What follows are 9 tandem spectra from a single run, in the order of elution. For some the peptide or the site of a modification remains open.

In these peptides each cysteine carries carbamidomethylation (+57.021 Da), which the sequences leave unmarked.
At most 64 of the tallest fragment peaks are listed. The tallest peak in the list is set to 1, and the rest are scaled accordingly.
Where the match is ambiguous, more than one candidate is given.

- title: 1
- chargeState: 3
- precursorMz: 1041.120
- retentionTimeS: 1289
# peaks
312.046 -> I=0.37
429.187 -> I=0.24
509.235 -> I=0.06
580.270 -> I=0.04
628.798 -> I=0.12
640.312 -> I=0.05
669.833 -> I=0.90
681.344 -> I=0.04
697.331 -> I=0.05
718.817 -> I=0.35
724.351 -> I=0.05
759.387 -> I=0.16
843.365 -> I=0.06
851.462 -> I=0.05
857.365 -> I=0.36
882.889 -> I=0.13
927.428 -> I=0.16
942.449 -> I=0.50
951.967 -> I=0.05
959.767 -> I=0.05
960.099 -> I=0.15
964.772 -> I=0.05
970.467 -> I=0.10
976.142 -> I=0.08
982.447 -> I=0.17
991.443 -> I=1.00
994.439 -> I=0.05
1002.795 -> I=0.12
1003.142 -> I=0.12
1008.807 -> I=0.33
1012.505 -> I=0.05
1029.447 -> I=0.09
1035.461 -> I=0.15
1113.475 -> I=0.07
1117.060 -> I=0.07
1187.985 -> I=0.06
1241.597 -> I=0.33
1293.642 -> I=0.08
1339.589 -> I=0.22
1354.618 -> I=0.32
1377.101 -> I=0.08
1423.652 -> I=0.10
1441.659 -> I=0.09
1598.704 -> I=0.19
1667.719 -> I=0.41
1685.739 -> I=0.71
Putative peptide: EDPQARPLEGSSSEDSPPEGQAPPSHS(+79.97)PR
Assignment confidence: 0.70
Other candidates: EDPQARPLEGSSSEDSPPEGQAPPS(+79.97)HSPR (prob. 0.20)
The doubt is over which residue is modified.
Protein's organism: Homo sapiens
Peak assignments (first sequence):
429.19 y7++
509.24 int. PPEGQ
580.27 int. PPEGQA
669.83 y13-H3PO4++
697.33 b6
718.82 y13++
759.39 y7-H3PO4
843.37 b16++
857.37 y7
882.89 b17-H2O++
959.77 y27+++
960.10 y27+++ M+1
994.44 y20-H3PO4++
1035.46 prec-NH3+++
1113.48 y10
1241.60 y12-H3PO4
1339.59 y12
1354.62 b13
1598.70 b15
1667.72 b16-H2O
1685.74 b16

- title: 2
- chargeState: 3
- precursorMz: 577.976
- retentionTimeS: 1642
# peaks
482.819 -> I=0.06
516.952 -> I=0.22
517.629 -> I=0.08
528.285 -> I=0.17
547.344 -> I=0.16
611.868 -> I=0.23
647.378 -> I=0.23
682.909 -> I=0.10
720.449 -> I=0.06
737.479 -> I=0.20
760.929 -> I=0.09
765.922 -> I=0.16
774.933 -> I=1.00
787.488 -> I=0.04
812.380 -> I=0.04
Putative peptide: LSS(+79.97)AAEEKVPVIRPR
Assignment confidence: 0.55
Other candidates: LS(+79.97)SAAEEKVPVIRPR (prob. 0.45)
The doubt is over which residue is modified.
Protein's organism: Homo sapiens
Peak assignments (first sequence):
482.82 y8++
547.34 y9++
611.87 y10++
647.38 y11++
682.91 y12++
720.45 y6-NH3
737.48 y6
760.93 y14-H3PO4++

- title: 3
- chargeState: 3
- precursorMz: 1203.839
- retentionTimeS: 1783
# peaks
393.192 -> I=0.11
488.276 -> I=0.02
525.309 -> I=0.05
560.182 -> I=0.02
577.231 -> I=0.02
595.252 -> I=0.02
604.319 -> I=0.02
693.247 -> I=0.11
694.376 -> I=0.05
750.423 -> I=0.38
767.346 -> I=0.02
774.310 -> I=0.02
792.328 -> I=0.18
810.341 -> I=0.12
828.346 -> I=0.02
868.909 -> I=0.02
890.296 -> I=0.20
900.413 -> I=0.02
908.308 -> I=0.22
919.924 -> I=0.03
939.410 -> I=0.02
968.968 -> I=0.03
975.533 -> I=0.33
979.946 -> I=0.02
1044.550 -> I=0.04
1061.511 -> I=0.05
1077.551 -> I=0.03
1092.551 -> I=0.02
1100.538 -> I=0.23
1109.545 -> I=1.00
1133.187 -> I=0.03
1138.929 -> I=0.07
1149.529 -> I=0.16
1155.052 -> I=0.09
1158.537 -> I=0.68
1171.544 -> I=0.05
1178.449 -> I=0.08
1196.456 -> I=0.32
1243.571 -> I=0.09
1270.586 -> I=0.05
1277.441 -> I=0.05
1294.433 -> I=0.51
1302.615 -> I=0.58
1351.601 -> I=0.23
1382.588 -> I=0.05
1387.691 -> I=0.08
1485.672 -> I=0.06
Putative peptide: HS(+79.97)SVSDSQPCEPPSVGTEYSQGAS(+79.97)PQPQHQLK
Assignment confidence: 0.35
Other candidates: HSS(+79.97)VSDSQPCEPPSVGTEYSQGAS(+79.97)PQPQHQLK (prob. 0.30); HSSVS(+79.97)DSQPCEPPSVGTEYSQGAS(+79.97)PQPQHQLK (prob. 0.20)
The doubt is over which residue is modified.
Protein's organism: Homo sapiens
Peak assignments (first sequence):
393.19 b4-H3PO4
488.28 y8++
525.31 y4
560.18 b5-H2O
595.25 b6-H3PO4
604.32 int. PQHQL
750.42 y6
810.34 b8-H3PO4
890.30 b8-H2O
908.31 b8
968.97 y18-H3PO4++
975.53 y8
1044.55 y9-H3PO4
1109.55 y21-H3PO4++
1149.53 y21-H2O++
1158.54 y21++
1196.46 b11-H3PO4
1270.59 y11
1294.43 b11
1302.62 y24-H3PO4++
1351.60 y24++
1387.69 y13-H3PO4
1485.67 y13

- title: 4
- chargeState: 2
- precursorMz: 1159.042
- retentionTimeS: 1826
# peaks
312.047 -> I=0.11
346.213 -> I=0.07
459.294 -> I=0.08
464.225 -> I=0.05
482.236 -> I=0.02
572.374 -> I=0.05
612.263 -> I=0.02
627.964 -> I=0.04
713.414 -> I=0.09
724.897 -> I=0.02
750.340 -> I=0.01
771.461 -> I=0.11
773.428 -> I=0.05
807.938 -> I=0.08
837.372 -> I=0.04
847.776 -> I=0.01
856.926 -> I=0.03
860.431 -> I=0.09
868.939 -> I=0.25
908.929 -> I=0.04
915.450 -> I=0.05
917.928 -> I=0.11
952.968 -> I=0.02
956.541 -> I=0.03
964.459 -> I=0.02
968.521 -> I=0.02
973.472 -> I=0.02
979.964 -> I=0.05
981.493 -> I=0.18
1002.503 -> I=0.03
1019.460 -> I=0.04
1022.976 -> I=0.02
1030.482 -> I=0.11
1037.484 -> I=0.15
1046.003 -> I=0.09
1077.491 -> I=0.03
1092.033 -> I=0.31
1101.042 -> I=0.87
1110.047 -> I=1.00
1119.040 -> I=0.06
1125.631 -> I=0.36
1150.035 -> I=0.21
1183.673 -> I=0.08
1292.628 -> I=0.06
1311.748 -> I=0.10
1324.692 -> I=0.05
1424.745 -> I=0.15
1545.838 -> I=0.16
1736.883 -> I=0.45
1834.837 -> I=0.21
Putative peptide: ESLCDS(+79.97)PHQNLSRPLLENK
Assignment confidence: 0.90
Elemental formula: C93H154N29O36PS
Theoretical neutral mass: 2316.0570 Da
Matched intensity: 31%
Protein's organism: Homo sapiens
Order taken from the database: E1-D5, N10-L11, S12-R13, P14-K19
Peak assignments:
713.41 y6
724.90 y12++
773.43 y13++
807.94 y14-H3PO4++
856.93 y14++
915.45 b16-H3PO4++
956.54 y8
979.96 b17-H3PO4++
1110.05 prec-H3PO4++
1150.04 prec-H2O++
1183.67 y10
1311.75 y11
1545.84 y13

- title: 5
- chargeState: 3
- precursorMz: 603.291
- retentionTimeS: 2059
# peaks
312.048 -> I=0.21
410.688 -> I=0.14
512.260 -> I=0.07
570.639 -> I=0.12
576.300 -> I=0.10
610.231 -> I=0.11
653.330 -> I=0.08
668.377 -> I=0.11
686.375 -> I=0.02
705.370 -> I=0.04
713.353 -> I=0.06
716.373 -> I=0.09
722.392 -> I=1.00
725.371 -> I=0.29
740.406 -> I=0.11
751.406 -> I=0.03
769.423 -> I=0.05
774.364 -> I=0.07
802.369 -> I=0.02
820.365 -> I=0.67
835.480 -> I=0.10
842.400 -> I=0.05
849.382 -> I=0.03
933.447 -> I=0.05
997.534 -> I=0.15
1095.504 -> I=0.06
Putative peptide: LRLS(+79.97)TDTVEHSLDNK
Assignment confidence: 0.45
Other candidates: LRLST(+79.97)DTVEHSLDNK (prob. 0.30); LRLSTDT(+79.97)VEHSLDNK (prob. 0.15)
The doubt is over which residue is modified.
Protein's organism: Homo sapiens
Peak assignments (first sequence):
570.64 prec-H3PO4+++
576.30 y5
668.38 b6-H3PO4
713.35 y6
725.37 b13-H3PO4++
769.42 b7-H3PO4
774.36 b13++
842.40 y7
849.38 b7-H2O
997.53 b9-H3PO4
1095.50 b9

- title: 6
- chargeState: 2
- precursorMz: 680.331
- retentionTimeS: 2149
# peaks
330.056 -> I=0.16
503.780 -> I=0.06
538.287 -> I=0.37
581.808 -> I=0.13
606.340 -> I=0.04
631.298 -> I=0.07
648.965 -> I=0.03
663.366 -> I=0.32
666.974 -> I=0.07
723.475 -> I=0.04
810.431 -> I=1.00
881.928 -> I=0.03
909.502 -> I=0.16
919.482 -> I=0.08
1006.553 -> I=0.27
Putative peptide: VSS(+79.97)PVFGATSSIK
Assignment confidence: 0.95
Elemental formula: C57H95N14O22P
Theoretical neutral mass: 1358.6483 Da
Matched intensity: 83%
Protein's organism: Homo sapiens
Order taken from the database: V1-S3, A8-K13
Peak assignments:
503.78 y10++
538.29 y11-H3PO4++
581.81 y12-H3PO4++
606.34 y6
663.37 y7
810.43 y8
909.50 y9
1006.55 y10

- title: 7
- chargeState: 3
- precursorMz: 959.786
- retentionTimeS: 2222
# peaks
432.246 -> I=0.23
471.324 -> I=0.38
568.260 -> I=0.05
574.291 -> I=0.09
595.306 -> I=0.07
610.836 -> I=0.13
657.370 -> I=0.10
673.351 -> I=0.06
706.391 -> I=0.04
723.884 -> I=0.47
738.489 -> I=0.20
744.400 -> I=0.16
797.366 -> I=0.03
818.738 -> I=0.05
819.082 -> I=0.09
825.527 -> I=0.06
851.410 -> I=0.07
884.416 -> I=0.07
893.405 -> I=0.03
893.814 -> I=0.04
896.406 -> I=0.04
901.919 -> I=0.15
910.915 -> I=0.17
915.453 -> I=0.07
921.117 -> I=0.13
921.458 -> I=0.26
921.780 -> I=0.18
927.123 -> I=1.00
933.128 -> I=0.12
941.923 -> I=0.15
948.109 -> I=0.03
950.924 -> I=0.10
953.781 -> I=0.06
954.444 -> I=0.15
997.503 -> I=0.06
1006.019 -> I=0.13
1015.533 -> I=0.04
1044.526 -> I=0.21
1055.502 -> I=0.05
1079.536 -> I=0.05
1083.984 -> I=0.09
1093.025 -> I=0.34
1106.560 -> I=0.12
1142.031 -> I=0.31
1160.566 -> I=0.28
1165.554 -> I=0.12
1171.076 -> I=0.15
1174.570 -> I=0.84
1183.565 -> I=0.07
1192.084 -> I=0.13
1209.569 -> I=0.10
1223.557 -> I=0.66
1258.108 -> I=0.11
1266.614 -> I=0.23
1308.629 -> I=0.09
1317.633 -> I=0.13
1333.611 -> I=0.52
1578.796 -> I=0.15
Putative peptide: (-17.03)-QVDLESNPQNRS(+79.97)PESRPSVVYPSTK
Assignment confidence: 0.90
Elemental formula: C119H190N35O46P
Theoretical neutral mass: 2876.3342 Da
Matched intensity: 57%
Protein's organism: Homo sapiens
Order taken from the database: Q1-D3, L4-E5, S6-S12, P13-E14, S15-R16, P17-V20, P22-K25
Peak assignments:
432.25 y4
568.26 b5
595.31 y5
610.84 y11++
723.88 y13++
851.41 y22+++
901.92 b16-H3PO4++
927.12 prec-H3PO4+++
950.92 b16++
953.78 prec-H2O+++
1006.02 y18-H3PO4++
1083.98 b19-NH3++
1093.03 b20-H3PO4++
1106.56 y20-H3PO4++
1142.03 b20++
1171.08 y21-H3PO4++
1174.57 b21-H3PO4++
1223.56 b21++
1266.61 b23-H3PO4++
1333.61 b12-H3PO4

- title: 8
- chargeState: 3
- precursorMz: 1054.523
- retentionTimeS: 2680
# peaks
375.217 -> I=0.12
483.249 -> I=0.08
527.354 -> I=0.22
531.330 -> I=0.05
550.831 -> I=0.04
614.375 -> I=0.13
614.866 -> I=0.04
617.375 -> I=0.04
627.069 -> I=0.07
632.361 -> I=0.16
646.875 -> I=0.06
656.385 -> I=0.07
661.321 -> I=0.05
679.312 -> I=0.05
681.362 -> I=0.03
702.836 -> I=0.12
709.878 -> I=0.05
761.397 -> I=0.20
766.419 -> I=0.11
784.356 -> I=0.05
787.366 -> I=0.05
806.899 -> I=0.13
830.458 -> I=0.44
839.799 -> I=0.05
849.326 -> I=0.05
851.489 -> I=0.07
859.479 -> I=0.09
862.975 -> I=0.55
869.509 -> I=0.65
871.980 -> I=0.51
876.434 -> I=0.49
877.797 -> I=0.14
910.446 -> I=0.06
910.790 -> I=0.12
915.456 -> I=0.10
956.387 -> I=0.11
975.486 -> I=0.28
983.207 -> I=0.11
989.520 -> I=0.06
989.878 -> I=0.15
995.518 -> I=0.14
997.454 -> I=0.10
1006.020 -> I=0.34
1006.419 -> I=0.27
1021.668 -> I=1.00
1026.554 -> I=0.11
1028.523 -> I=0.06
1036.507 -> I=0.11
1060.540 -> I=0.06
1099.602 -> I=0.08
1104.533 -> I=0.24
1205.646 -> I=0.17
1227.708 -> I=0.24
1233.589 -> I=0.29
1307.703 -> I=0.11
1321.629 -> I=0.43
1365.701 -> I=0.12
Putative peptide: VAFDPEQKPLHGVLKT(+79.97)PTSS(+79.97)PASSPLVAK
Assignment confidence: 0.85
Elemental formula: C136H223N35O47P2
Theoretical neutral mass: 3160.5611 Da
Matched intensity: 31%
Protein's organism: Homo sapiens
Order taken from the database: V1-Q7, P9-V13, P17-S19, P21-S24, P25-K29
Peak assignments:
527.35 y5
617.38 int. PLHGVL
661.32 y13++
702.84 y14-H3PO4++
709.88 b13++
766.42 b14++
787.37 b7
830.46 b15++
851.49 y9-H2O
869.51 y9
871.98 b16-H3PO4++
915.46 b8
1026.55 y20-H3PO4++
1036.51 y10
1321.63 y13

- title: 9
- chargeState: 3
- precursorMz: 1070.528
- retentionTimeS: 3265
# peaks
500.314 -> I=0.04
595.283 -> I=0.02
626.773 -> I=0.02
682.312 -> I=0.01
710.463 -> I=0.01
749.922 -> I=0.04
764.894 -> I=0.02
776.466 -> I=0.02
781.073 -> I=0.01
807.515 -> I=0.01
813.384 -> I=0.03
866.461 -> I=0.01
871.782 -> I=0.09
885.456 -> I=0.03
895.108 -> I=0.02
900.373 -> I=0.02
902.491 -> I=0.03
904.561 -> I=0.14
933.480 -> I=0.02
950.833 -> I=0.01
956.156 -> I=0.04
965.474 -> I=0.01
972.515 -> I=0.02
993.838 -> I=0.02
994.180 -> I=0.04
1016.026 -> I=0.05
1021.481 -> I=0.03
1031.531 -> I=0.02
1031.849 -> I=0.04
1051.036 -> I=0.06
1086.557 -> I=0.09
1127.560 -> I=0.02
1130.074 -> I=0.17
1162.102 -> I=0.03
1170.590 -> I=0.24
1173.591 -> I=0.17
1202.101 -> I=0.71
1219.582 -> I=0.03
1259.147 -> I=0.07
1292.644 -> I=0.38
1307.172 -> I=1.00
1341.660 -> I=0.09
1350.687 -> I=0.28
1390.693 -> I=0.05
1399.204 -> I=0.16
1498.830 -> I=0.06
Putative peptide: LFAPVPFPSGSTEDVS(+79.97)PSGPQQPPPLPQKK
Assignment confidence: 0.65
Other candidates: LFAPVPFPSGS(+79.97)TEDVSPSGPQQPPPLPQKK (prob. 0.10); LFAPVPFPS(+79.97)GSTEDVSPSGPQQPPPLPQKK (prob. 0.05); LFAPVPFPSGST(+79.97)EDVSPSGPQQPPPLPQKK (prob. 0.05)
The doubt is over which residue is modified.
Protein's organism: Homo sapiens
Peak assignments (first sequence):
500.31 y4
595.28 int. PSGPQQ
710.46 y6
749.92 y14++
807.52 y7
904.56 y8
1127.56 y21++
1170.59 y23-H3PO4++
1219.58 y23++
1292.64 y25-H3PO4++
1341.66 y25++
1390.69 y27-H3PO4++
1498.83 y14

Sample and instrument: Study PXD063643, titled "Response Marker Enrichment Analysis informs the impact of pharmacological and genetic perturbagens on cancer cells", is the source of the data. The origin of the sample is Homo sapiens. Digestion: trypsin. Instrument of acquisition: Q Exactive.